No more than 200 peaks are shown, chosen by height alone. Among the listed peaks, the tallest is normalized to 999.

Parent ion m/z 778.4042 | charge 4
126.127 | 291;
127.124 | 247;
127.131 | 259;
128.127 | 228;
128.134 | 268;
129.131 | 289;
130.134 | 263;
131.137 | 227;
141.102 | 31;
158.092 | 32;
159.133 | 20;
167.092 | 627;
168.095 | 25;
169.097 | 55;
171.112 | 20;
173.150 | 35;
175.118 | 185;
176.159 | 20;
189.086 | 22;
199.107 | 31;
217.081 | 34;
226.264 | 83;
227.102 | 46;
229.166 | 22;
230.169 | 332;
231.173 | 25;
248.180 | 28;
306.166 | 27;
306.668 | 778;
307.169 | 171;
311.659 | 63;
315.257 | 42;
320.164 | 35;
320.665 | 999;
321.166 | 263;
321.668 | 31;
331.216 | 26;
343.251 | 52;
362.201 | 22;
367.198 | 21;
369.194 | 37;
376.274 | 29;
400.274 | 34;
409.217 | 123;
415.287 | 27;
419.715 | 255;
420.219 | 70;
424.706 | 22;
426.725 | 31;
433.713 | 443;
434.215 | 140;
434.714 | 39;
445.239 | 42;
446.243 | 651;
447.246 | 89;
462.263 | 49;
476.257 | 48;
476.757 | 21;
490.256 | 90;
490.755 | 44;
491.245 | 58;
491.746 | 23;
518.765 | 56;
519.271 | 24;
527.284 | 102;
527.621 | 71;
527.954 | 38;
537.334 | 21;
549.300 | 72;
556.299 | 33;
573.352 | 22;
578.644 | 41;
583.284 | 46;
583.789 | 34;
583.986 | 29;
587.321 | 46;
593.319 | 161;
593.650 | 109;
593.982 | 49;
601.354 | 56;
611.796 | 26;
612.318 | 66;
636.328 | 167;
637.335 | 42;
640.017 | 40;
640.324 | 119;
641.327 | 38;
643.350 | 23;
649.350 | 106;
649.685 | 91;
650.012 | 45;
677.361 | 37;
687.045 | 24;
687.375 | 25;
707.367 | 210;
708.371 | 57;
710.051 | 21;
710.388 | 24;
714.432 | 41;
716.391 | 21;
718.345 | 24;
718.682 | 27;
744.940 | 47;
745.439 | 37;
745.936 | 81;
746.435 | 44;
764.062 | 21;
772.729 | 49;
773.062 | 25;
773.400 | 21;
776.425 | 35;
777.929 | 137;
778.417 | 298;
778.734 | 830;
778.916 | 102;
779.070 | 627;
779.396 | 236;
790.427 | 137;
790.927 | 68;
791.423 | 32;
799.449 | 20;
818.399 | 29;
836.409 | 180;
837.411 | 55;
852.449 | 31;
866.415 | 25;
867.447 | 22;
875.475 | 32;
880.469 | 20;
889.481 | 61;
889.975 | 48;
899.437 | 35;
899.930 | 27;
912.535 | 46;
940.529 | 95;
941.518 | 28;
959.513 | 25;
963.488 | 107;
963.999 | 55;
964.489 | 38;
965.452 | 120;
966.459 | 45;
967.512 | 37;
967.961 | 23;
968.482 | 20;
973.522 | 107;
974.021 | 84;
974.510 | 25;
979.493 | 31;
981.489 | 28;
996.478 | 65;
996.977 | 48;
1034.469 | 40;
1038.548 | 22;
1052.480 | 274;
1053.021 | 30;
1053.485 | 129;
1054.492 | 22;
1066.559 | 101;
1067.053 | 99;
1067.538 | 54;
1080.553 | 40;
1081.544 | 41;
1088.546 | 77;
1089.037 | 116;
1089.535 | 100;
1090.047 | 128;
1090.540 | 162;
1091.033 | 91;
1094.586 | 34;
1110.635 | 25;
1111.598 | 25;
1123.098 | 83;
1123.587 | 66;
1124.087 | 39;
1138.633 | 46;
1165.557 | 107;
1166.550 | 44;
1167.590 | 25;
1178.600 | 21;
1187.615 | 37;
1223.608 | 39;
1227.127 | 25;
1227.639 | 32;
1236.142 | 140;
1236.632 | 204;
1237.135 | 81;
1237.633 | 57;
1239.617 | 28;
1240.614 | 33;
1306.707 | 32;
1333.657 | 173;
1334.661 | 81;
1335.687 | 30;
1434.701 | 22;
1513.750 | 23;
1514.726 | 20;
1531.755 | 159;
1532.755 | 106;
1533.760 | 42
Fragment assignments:
175.118  y1 +R
462.263  y4 +SSI
549.300  y5 +S
636.328  y6 +S
707.367  y7 +A
836.409  y8 +E
965.452  y9 +E
1052.480  y10 +S
1333.657  y13 +PAL
1434.701  y14 +T
1531.755  y15 +P
1066.559  y19²⁺
1123.098  y20²⁺ +I
1187.615  y21²⁺ +E
1236.142  y22²⁺ +P
331.216  b1 +[+229.1629]-T
446.243  b2 +D
640.324  b3 +H[+57.0215]
320.665  b3²⁺
369.194  b4²⁺ +P
866.415  b5 +E
433.713  b5²⁺
979.493  b6 +I
490.256  b6²⁺
518.765  b7²⁺ +G
1165.557  b8 +E
583.284  b8²⁺
611.796  b9²⁺ +G
790.427  b10²⁺ +K[+229.1629]
527.284  b10³⁺
889.481  b12²⁺ +PT
593.319  b12³⁺
973.522  b14²⁺ +PA
649.350  b14³⁺
687.045  b15³⁺ +L
158.092  y1-NH3
445.239  y4-NH3
818.399  y8-H2O
1034.469  y10-H2O
1513.750  y15-H2O
1514.726  y15-NH3
1178.600  y21-H2O²⁺
1227.127  y22-H2O²⁺
311.659  b3-H2O²⁺
424.706  b5-H2O²⁺
880.469  b12-H2O²⁺
141.102  int(PA-CO)
169.097  int(PA)
171.112  int(IG)
189.086  int(SE-CO)
199.107  int(PT)
217.081  int(SE)
227.102  int(PE)
367.198  int(PTPA)
415.287  int(GK[+229.1629])
230.169  cleaved tag
126.127  tag reporter
127.124  tag reporter
127.131  tag reporter
128.127  tag reporter
128.134  tag reporter
129.131  tag reporter
130.134  tag reporter
131.137  tag reporter
231.173  cleaved tag iso1
321.166  b3²⁺ iso1
321.668  b3²⁺ iso2
434.215  b5²⁺ iso1
434.714  b5²⁺ iso2
447.246  b2 iso1
490.755  b6²⁺ iso1
519.271  b7²⁺ iso1
527.621  b10³⁺ iso1
527.954  b10³⁺ iso2
583.789  b8²⁺ iso1
593.650  b12³⁺ iso1
593.982  b12³⁺ iso2
637.335  y6 iso1
641.327  b3 iso1
649.685  b14³⁺ iso1
687.375  b15³⁺ iso1
708.371  y7 iso1
790.927  b10²⁺ iso1
791.423  b10²⁺ iso2
837.411  y8 iso1
889.975  b12²⁺ iso1
966.459  y9 iso1
974.021  b14²⁺ iso1
1053.485  y10 iso1
1054.492  y10 iso2
1067.053  y19²⁺ iso1
1227.639  y22-H2O²⁺ iso1
1334.661  y13 iso1
1532.755  y15 iso1
1533.760  y15 iso2
What it could be:
- [+229.1629]-TDH[+57.0215]PEIGEGK[+229.1629]PTPALSEEASSSSIR, 90%
Mods: a TMT 6/10/11-plex tag on the N-terminus, carbamidomethylation on H3 and a TMT 6/10/11-plex tag on K10
Elemental formula: C126[13C]8H218N34[15N]2O48
Calculated mass: 3109.5933 Da
Precursor error: -1.8 ppm
Bond coverage: 21 of 24
From protein: MICOS complex subunit MIC60 (IMMT, Q16891)
Precursor neutral mass: 3109.588 Da
Stretches of unproven order: P13-A14, S22-I24

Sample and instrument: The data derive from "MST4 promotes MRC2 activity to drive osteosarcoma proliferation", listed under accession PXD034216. The sample analysed here came from Homo sapiens. Sample conditions: strain: SaOS-2; material: osteosarcoma cells; tmt mix: MST4 overexpression and empty vector control, three replicates each. Cleavage enzyme: trypsin. Spectra were acquired by HCD fragmentation; the instrument was Orbitrap Fusion.